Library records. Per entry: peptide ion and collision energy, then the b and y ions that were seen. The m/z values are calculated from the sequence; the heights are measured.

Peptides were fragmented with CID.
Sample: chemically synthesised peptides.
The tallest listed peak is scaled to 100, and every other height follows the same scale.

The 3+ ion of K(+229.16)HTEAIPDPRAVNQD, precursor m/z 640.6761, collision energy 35
248.166 4 b(2)²⁺
298.690 3 b(3)²⁺
363.211 6 b(4)²⁺
376.146 2 y(3)
398.729 49 b(5)²⁺
400.206 7 y(7)²⁺
455.271 100 b(6)²⁺
495.324 9 b(2)
503.798 2 b(7)²⁺
506.246 18 y(9)²⁺
561.311 54 b(8)²⁺
562.788 11 y(10)²⁺
596.372 19 b(3)
598.307 4 y(11)²⁺
609.838 10 b(9)²⁺
662.828 1 y(12)²⁺
713.352 1 y(13)²⁺
723.407 1 b(11)²⁺
725.414 2 b(4)
772.941 6 b(12)²⁺
781.882 4 y(14)²⁺
796.451 2 b(5)
799.406 65 y(7)
829.962 7 b(13)²⁺
909.536 10 b(6)
1011.485 46 y(9)
1124.569 2 y(10)
1195.607 2 y(11)

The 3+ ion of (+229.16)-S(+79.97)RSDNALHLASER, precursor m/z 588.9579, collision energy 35
175.119 11 y(1)
231.619 5 y(4)²⁺
288.161 2 y(5)²⁺
304.162 5 y(2)
320.654 2 b(3)²⁺
356.690 26 y(6)²⁺
378.168 17 b(4)²⁺
391.194 10 y(3)
397.169 6 b(1)
413.233 10 y(7)²⁺
435.189 8 b(5)²⁺
462.231 33 y(4)
470.708 31 b(6)²⁺
505.773 36 y(9)²⁺
527.250 34 b(7)²⁺
553.270 38 b(2)
563.286 10 y(10)²⁺
575.315 100 y(5)
595.779 17 b(8)²⁺
606.802 6 y(11)²⁺
640.302 7 b(3)
652.322 24 b(9)²⁺
684.853 14 y(12)²⁺
687.840 11 b(10)²⁺
712.374 53 y(6)
731.356 14 b(11)²⁺
755.329 29 b(4)
795.877 25 b(12)²⁺
825.458 13 y(7)
869.372 3 b(5)
896.495 7 y(8)
940.409 6 b(6)
1010.538 30 y(9)
1053.493 8 b(7)
1125.565 1 y(10)

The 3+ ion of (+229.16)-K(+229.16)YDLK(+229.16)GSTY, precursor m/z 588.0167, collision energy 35
283.129 2 y(2)
294.218 5 b(1)²⁺
375.749 3 b(2)²⁺
433.263 100 b(3)²⁺
489.805 6 b(4)²⁺
506.779 5 y(7)²⁺
668.434 7 b(5)²⁺
696.945 2 b(6)²⁺
740.461 7 b(7)²⁺
750.491 1 b(2)
784.440 8 y(5)
790.984 2 b(8)²⁺
865.518 6 b(3)
897.524 44 y(6)
1012.551 2 y(7)
1175.615 3 y(8)

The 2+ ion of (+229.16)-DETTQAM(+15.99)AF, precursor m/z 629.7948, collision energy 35
237.123 38 y(2)
384.159 38 y(3)
455.196 46 y(4)
474.240 15 b(2)
575.287 46 b(3)
583.254 31 y(5)
676.335 31 b(4)
684.302 23 y(6)
804.394 62 b(5)
875.431 69 b(6)
1022.466 100 b(7)
1093.503 8 b(8)

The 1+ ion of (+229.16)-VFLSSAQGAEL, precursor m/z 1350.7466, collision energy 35
476.307 12 b(2)
588.299 1 y(6)
589.391 21 b(3)
676.423 21 b(4)
762.363 2 y(8)
763.455 22 b(5)
834.492 28 b(6)
962.551 64 b(7)
1019.572 35 b(8)
1022.515 4 y(10)
1090.609 74 b(9)
1219.652 100 b(10)

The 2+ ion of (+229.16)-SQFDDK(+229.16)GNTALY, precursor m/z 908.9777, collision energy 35
317.202 3 b(1)
445.261 4 b(2)
590.324 5 b(6)²⁺
592.329 3 b(3)
618.835 3 b(7)²⁺
675.856 11 b(8)²⁺
707.356 41 b(4)
726.380 25 b(9)²⁺
750.880 1 y(11)²⁺
761.899 74 b(10)²⁺
818.441 100 b(11)²⁺
822.383 52 b(5)
995.572 42 y(7)
1110.599 28 y(8)
1179.641 2 b(6)
1225.626 4 y(9)
1350.705 1 b(8)
1372.695 3 y(10)
1500.753 1 y(11)

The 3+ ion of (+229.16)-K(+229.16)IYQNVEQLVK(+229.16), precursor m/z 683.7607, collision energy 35
294.218 3 b(1)²⁺
350.760 4 b(2)²⁺
376.276 35 y(1)
432.291 10 b(3)²⁺
475.344 53 y(2)
496.321 15 b(4)²⁺
553.342 48 b(5)²⁺
587.428 6 b(1)
588.428 48 y(3)
593.853 2 y(8)²⁺
602.876 53 b(6)²⁺
667.398 89 b(7)²⁺
675.385 3 y(9)²⁺
700.512 5 b(2)
716.487 27 y(4)
731.927 100 y(10)²⁺
787.969 66 b(9)²⁺
837.503 22 b(10)²⁺
845.529 36 y(5)
863.576 3 b(3)
944.598 7 y(6)
991.634 4 b(4)
1058.641 5 y(7)
1105.677 4 b(5)
1186.699 2 y(8)
1204.745 4 b(6)
1333.788 4 b(7)
1349.763 1 y(9)

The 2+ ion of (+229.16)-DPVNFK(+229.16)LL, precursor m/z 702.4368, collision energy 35
345.197 72 b(1)
442.250 3 b(2)
530.342 2 y(7)²⁺
541.318 7 b(3)
580.347 42 b(6)²⁺
602.444 11 y(3)
636.889 33 b(7)²⁺
655.361 10 b(4)
749.512 11 y(4)
802.430 7 b(5)
863.555 17 y(5)
962.624 3 y(6)
1059.676 100 y(7)

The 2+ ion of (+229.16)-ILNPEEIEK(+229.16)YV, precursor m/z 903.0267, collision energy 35
343.254 31 b(1)
456.338 35 b(2)
569.813 3 y(7)²⁺
570.381 67 b(3)
618.340 2 y(8)²⁺
638.407 29 y(3)
667.434 2 b(4)
731.903 2 y(10)²⁺
762.956 51 b(9)²⁺
767.450 18 y(4)
796.477 14 b(5)
844.487 50 b(10)²⁺
880.534 27 y(5)
925.519 19 b(6)
1009.577 16 y(6)
1038.603 12 b(7)
1138.619 6 y(7)
1167.646 22 b(8)
1235.672 100 y(8)
1349.715 36 y(9)
1462.799 37 y(10)

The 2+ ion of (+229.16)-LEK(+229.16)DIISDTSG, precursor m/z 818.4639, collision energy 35
343.254 1 b(1)
472.297 4 b(2)
529.337 13 b(5)²⁺
585.879 20 b(6)²⁺
629.395 4 b(7)²⁺
686.908 100 b(8)²⁺
692.346 1 y(7)
737.432 16 b(9)²⁺
780.948 9 b(10)²⁺
944.582 7 b(4)
1057.666 3 b(5)
1164.631 2 y(9)
1170.750 3 b(6)
1293.674 2 y(10)

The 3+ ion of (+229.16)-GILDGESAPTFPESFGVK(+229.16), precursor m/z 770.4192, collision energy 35
376.276 74 y(1)
400.276 3 b(2)
448.258 1 y(6)²⁺
475.344 31 y(2)
496.784 34 y(7)²⁺
513.360 7 b(3)
532.366 59 y(3)
570.319 16 y(8)²⁺
620.842 3 y(9)²⁺
628.387 6 b(4)
669.369 100 y(10)²⁺
679.434 16 y(4)
685.408 7 b(5)
704.887 23 y(11)²⁺
748.403 30 y(12)²⁺
812.925 7 y(13)²⁺
814.451 10 b(6)
841.435 4 y(14)²⁺
895.509 6 y(6)
898.949 3 y(15)²⁺
901.483 7 b(7)
955.491 4 y(16)²⁺
972.520 84 b(8)
992.561 81 y(7)
1012.033 4 y(17)²⁺
1069.573 2 b(9)
1139.630 4 y(8)
1170.620 7 b(10)
1240.677 2 y(9)
1317.689 41 b(11)
1337.730 8 y(10)

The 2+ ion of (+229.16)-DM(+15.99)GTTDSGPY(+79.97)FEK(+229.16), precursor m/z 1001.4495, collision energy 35
345.197 13 b(1)
376.276 13 y(1)
492.233 3 b(2)
505.318 4 y(2)
549.254 1 b(3)
568.765 1 y(7)²⁺
650.302 3 b(4)
652.387 6 y(3)
751.349 4 b(5)
866.376 75 b(6)
895.416 1 y(4)
953.408 75 b(7)
992.469 26 y(5)
1010.430 3 b(8)
1049.491 22 y(6)
1136.523 100 y(7)
1251.550 8 y(8)
1350.512 2 b(10)
1352.597 5 y(9)
1453.645 2 y(10)
1497.581 1 b(11)
1510.666 3 y(11)
1626.623 7 b(12)
1657.702 5 y(12)

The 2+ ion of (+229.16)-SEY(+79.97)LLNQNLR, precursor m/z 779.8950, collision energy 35
288.203 20 y(2)
317.202 34 b(1)
322.677 3 y(5)²⁺
379.219 1 y(6)²⁺
402.246 38 y(3)
435.761 5 y(7)²⁺
446.245 45 b(2)
530.305 63 y(4)
557.276 1 y(8)²⁺
621.798 1 y(9)²⁺
644.347 80 y(5)
689.274 41 b(3)
757.432 75 y(6)
802.359 56 b(4)
870.516 35 y(7)
915.443 100 b(5)
1029.486 79 b(6)
1113.545 52 y(8)
1157.544 41 b(7)
1242.588 17 y(9)
1271.587 26 b(8)
1384.671 47 b(9)

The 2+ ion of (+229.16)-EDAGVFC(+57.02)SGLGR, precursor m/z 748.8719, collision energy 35
345.224 1 y(3)
359.213 18 b(1)
402.246 10 y(4)
474.240 100 b(2)
489.278 11 y(5)
545.277 12 b(3)
602.298 19 b(4)
649.309 14 y(6)
701.367 41 b(5)
796.377 20 y(7)
848.435 23 b(6)
895.445 7 y(8)
952.467 21 y(9)
1008.466 10 b(7)
1023.504 97 y(10)
1095.498 6 b(8)
1138.531 25 y(11)
1152.519 11 b(9)
1265.603 7 b(10)
1322.625 9 b(11)